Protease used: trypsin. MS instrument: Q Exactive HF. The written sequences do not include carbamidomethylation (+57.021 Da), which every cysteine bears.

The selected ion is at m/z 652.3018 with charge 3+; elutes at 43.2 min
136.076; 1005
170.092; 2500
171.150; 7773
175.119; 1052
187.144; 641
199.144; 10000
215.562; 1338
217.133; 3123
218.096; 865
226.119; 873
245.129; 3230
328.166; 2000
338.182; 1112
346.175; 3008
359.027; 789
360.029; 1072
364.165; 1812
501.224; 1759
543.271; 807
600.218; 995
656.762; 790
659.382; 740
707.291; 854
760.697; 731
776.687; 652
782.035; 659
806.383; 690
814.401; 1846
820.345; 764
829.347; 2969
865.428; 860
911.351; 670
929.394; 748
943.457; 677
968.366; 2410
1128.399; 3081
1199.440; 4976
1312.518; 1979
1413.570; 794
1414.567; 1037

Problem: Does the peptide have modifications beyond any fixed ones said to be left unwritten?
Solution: No reportable modification.

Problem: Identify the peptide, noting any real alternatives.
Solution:
1. VVVPFTIACGSCYHCGK | 99%

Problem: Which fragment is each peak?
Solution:
136.076 → imm(Y)
171.150 → a2+
199.144 → b2+
217.133 → int PF-CO
245.129 → int PF
328.166 → int PFT-H2O
346.175 → int PFT
364.165 → y3+
501.224 → y4+
600.218 → y10++
656.762 → y11++
707.291 → y12++
820.345 → y14-H2O++
829.347 → y14++
911.351 → y7+
968.366 → y8+
1128.399 → y9+
1199.440 → y10+
1312.518 → y11+
1413.570 → y12+
1414.567 → y12+ iso1

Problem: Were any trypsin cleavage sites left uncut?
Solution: Missed sites: 0.